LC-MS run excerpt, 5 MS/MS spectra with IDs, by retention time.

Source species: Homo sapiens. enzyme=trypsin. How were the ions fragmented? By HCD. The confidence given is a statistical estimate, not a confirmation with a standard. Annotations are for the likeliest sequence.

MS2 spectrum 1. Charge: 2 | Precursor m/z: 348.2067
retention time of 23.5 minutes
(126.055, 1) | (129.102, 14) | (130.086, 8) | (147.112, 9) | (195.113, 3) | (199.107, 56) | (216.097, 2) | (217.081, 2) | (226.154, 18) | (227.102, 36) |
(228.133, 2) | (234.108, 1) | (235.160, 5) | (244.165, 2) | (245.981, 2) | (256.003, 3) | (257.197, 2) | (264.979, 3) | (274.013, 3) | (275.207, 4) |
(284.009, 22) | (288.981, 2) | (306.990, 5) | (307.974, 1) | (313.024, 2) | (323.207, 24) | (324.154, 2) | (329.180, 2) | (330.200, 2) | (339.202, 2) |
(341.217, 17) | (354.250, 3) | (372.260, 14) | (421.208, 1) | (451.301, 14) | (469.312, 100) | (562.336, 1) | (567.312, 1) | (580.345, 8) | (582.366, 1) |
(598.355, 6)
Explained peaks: y1 +K 147.112; y2 +P 244.165; y3 +K 372.260; y4 +P 469.312; y4++ 235.160; y5 +E 598.355; b2 +PE 227.102; b3 +P 324.154; y1-H2O 129.102; y1-NH3 130.086; y2-H2O 226.154; y3-H2O 354.250; y4-H2O 451.301; y5-H2O 580.345; a2 199.107; p-H2O++ 339.202; PKP internal 323.207
Top candidate: PEPKPK
Confidence: confident
Residues whose order the peaks leave open: none

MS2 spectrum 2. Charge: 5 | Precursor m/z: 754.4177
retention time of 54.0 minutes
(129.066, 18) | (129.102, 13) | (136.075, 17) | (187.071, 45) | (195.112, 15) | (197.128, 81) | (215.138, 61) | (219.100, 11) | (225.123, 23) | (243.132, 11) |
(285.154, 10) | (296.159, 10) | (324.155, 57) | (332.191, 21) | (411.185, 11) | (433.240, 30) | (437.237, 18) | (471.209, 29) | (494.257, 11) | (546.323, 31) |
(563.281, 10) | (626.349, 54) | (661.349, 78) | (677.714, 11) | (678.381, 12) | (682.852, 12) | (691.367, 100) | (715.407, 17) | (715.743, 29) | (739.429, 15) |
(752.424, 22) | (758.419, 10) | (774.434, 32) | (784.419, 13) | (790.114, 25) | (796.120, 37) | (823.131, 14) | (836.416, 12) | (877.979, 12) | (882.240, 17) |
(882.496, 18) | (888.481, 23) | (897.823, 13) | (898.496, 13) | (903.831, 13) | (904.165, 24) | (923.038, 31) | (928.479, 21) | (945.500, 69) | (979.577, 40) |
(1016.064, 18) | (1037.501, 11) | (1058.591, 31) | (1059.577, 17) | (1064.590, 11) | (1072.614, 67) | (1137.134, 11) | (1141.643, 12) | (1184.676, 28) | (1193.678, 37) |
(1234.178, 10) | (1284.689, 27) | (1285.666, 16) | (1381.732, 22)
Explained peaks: y3 +GQK 332.191; y4 +T 433.240; y5 +L 546.323; y6 +D 661.349; y7 +L 774.434; y8 +N 888.481; y9 +G 945.500; y10 +L 1058.591; y12 +PE 1284.689; y13 +P 1381.732; y13++ 691.367; b2 +EI 243.132; b20++ 1137.134; b20+++ 758.419; b21++ +L 1193.678; b21+++ 796.120; b24+++ +PPE 903.831; y1-H2O 129.102; y9-NH3 928.479; y13-NH3++ 682.852; y20-NH3++ 1059.577; b2-H2O 225.123; b4-H2O 411.185; b21-H2O++ 1184.676; a2 215.138; GE internal 187.071; PP internal 195.112; LGN internal 285.154; PPE internal 324.155; LPPE internal 437.237; b24+++ isotope 904.165
Top candidate: EIGELTQLKELHIQGNRLTVLPPELGNLDLTGQK at M+1
Confidence: fairly confident
Residues whose order the peaks leave open: E1-I2, G3-V20, P23-E24, G32-K34

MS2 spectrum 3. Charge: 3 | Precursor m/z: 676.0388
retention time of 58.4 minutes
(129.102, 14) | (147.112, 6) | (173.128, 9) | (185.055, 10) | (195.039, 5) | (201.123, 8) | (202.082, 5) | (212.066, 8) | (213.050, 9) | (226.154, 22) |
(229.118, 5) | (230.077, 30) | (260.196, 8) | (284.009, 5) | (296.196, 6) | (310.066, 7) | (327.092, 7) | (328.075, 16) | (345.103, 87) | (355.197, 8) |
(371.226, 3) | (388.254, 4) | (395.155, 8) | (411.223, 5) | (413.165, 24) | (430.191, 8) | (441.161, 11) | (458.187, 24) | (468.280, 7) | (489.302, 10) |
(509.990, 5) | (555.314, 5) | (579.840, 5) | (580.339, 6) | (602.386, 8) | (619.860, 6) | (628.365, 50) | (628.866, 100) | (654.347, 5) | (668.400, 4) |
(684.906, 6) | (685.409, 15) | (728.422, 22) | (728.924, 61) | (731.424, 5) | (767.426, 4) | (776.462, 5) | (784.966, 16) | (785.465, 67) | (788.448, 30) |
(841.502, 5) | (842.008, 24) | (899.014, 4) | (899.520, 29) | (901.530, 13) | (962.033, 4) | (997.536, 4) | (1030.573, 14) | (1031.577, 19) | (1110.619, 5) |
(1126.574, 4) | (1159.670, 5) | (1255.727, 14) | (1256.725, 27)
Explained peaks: y1 +K 147.112; y2 +L 260.196; y3 +Q 388.254; y4 +T 489.302; y5 +L 602.386; y6 +E 731.424; y7 +G 788.448; y8 +I 901.530; y9 +E 1030.573; y10++ +K 579.840; y11 +P 1255.727; y11++ 628.365; y12++ +L 684.906; y13++ +S 728.422; y14++ +I 784.966; y15++ +L 841.502; y16++ +D 899.014; b2 +DN 230.077; b3 +D 345.103; b4 +L 458.187; y1-H2O 129.102; y3-NH3 371.226; b2-H2O 212.066; b2-NH3 213.050; b3-H2O 327.092; b3-NH3 328.075; b4-NH3 441.161; a2 202.082; a4 430.191; IS-CO internal 173.128; IS internal 201.123; PK internal 226.154; DL internal 229.118; PKE internal 355.197; LPKE internal 468.280; PKEIGE internal 654.347; y10++ isotope 580.339
Top candidate: DNDLISLPKEIGELTQLK
Confidence: confident
Residues whose order the peaks leave open: D1-N2

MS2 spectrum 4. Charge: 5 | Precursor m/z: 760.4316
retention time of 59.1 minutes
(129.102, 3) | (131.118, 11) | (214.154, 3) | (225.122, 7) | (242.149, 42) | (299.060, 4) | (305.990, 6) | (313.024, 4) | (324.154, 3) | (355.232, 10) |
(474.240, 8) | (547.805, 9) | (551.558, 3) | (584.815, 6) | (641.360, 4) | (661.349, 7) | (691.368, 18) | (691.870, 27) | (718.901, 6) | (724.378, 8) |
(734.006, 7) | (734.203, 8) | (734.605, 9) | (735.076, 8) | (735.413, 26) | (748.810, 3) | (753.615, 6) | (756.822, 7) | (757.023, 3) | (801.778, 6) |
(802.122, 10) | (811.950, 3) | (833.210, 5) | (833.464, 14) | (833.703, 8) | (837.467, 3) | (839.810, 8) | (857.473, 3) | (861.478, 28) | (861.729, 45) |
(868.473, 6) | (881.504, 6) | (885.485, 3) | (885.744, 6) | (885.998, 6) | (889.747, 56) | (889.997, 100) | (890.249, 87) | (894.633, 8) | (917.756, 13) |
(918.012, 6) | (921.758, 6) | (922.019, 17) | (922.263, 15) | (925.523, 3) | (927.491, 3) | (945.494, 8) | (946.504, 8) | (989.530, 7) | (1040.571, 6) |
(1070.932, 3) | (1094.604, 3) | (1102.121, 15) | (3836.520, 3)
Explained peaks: y4 474.240; y6 +HI 724.378; y7 +L 837.467; y9 +KE 1094.604; y9++ 547.805; y12++ +TQL 718.901; y15++ +GEL 868.473; y17++ +EI 989.530; y19+++ +PK 735.076; y21+++ +SL 801.778; b2 +LQ 242.149; b3 +I 355.232; b10++ 584.815; b11++ +L 641.360; b28+++ 1070.932; b2-NH3 225.122; a2 214.154; p-NH3^5 756.822; y19+++ isotope 735.413; p-NH3^5 isotope 757.023
Top candidate: LQILSLRDNDLISLPKEIGELTQLKELHIQGNR at M+1
Confidence: fairly confident
Residues whose order the peaks leave open: L1-Q2, L4-D10, S13-L14, P15-K16, E17-I18, G19-L21, T22-L24, K25-E26, Q30-R33

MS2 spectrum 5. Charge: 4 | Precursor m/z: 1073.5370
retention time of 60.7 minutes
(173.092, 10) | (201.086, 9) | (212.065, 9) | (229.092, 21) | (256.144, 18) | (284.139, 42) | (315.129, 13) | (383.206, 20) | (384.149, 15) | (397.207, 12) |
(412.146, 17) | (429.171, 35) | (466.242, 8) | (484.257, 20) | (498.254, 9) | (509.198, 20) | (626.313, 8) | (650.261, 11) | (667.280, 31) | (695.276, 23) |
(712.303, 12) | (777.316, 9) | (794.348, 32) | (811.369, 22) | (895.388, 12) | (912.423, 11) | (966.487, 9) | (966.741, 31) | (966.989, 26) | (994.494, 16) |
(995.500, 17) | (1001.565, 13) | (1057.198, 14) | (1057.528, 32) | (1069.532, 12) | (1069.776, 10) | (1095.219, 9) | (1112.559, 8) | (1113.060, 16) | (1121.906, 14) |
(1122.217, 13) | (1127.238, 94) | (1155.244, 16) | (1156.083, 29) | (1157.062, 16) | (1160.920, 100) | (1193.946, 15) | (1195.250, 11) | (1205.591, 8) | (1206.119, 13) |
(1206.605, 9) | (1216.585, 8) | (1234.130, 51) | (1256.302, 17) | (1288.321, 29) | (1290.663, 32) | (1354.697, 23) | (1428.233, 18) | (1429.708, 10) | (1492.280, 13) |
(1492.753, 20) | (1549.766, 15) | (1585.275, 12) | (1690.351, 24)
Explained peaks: y15++ 994.494; y17++ +HV 1112.559; y18++ +S 1156.083; y19++ +V 1205.591; y20++ +G 1234.130; y21++ +L 1290.663; y22++ +Q 1354.697; y23++ +F 1428.233; y25++ +DQ 1549.766; y26++ +A 1585.275; y26+++ 1057.198; y28++ +PI 1690.351; y28+++ 1127.238; y29+++ +T 1160.920; y30+++ +V 1193.946; y32+++ +PW 1288.321; b2 +AE 201.086; b3 +N 315.129; b4 +N 429.171; b6 +PW 712.303; b7 +V 811.369; b8 +T 912.423; b4-NH3 412.146; b5-NH3 509.198; b6-NH3 695.276; b7-NH3 794.348; b8-NH3 895.388; a2 173.092; NN internal 229.092; PW-CO internal 256.144; PW internal 284.139; PWV internal 383.206; PIAD internal 397.207; PWVT internal 484.257; y26+++ isotope 1057.528; y17++ isotope 1113.060
Top candidate: AENNPWVTPIADQFQLGVSHVFEYIRSETYKYLYGR
Confidence: fairly confident
Residues whose order the peaks leave open: A1-E2, P5-W6, P9-I10, D12-Q13, H20-V21, F22-R36